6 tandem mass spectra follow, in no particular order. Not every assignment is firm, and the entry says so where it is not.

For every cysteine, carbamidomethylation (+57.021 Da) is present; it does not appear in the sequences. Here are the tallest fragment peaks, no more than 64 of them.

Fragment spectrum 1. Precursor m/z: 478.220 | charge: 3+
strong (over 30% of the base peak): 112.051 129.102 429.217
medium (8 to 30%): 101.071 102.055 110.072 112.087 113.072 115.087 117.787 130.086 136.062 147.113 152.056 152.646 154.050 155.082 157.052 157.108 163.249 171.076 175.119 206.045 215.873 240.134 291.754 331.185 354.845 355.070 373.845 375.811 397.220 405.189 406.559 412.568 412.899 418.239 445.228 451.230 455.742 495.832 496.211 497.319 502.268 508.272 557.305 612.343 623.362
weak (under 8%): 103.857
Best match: unassigned

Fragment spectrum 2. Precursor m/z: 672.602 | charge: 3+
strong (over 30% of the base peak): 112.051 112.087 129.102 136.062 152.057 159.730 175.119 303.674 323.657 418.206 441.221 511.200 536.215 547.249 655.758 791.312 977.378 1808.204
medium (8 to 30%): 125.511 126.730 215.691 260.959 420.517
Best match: no peptide assigned

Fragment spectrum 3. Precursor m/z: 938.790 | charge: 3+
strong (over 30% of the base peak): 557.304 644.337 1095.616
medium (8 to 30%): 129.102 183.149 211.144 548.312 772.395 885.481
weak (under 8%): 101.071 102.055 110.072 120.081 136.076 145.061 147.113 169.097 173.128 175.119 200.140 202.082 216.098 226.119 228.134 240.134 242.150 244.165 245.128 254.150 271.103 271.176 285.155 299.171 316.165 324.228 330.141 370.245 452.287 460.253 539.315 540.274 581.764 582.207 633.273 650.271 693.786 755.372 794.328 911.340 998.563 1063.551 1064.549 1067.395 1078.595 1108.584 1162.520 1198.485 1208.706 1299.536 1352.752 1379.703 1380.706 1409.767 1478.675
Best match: unassigned

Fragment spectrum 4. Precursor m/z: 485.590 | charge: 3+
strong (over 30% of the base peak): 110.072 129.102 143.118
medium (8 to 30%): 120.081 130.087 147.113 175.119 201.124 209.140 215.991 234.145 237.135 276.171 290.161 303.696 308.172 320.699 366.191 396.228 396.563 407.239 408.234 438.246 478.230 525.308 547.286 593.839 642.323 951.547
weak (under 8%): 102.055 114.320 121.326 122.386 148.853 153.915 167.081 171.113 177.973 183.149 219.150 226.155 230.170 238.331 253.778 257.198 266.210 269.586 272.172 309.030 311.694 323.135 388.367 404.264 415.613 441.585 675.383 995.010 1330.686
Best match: GIHVFKKPS[Phospho]FSK
Confidence: 95%
Alternatives: GIHVFKKPSFS[Phospho]K - 5%
Bond coverage: 6 of 11; Stretches of unproven order: G1-I2, F5-K7, P8-F10
Identified fragments under the best match: immonium H (110.072) | immonium F (120.081) | y1-H2O (129.102) | y1-NH3 (130.087) | a2 (143.118) | y1 (147.113) | b2 (171.113) | y2 (234.145) | b3-H2O (290.161) | b3 (308.172) | y5++ (323.135) | int FKK (404.264) | b4 (407.239) | y9-H3PO4++ (525.308) | y5-H3PO4 (547.286) | y10-H3PO4++ (593.839) | y6-H3PO4 (675.383)

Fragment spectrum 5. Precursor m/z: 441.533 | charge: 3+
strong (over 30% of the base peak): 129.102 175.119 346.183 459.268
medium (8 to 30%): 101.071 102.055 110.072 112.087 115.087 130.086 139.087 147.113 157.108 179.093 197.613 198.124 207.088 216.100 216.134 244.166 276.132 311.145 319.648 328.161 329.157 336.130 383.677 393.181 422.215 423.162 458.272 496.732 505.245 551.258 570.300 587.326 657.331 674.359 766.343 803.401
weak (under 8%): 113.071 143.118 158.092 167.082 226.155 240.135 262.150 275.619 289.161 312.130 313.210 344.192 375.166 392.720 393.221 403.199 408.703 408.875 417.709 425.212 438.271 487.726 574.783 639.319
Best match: SKS[Phospho]HESQLGNR
Confidence: 90%
Alternatives: S[Phospho]KSHESQLGNR - 5%
Bond coverage: 8 of 10; Stretches of unproven order: S1-K2, S3-H4
Identified fragments under the best match: immonium Q (101.071) | immonium E (102.055) | immonium H (110.072) | immonium R-NH3 (112.087) | y1-H2O (157.108) | y1-NH3 (158.092) | y1 (175.119) | b2-H2O (198.124) | int SQ (216.100) | b2 (216.134) | b5-H3PO4++ (276.132) | y2 (289.161) | b6-H3PO4++ (319.648) | y3-NH3 (329.157) | y3 (346.183) | b7-H3PO4++ (383.677) | prec-H3PO4+++ (408.875) | b4-H3PO4 (422.215) | y4 (459.268) | y9-H3PO4++ (505.245) | b5-H3PO4 (551.258) | y5-NH3 (570.300) | y5 (587.326) | y6-NH3 (657.331) | y6 (674.359) | b7-H3PO4 (766.343) | y7 (803.401)

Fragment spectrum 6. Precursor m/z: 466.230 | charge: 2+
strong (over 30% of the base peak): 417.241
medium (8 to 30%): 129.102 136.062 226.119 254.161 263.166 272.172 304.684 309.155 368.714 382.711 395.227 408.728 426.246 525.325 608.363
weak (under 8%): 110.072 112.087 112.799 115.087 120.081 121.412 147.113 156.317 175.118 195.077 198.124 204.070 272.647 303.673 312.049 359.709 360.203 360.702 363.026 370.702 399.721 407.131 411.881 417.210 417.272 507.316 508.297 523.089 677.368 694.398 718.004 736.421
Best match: unknown

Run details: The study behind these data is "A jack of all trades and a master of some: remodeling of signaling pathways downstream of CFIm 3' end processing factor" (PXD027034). Sample origin: Homo sapiens. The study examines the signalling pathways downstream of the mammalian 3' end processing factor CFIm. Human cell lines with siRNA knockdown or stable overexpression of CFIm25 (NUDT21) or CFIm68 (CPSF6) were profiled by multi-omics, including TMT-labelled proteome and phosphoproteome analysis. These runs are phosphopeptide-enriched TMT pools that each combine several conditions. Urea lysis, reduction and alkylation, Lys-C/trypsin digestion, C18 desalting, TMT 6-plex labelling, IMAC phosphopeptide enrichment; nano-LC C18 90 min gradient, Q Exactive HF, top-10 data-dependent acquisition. Spectra from Q Exactive HF.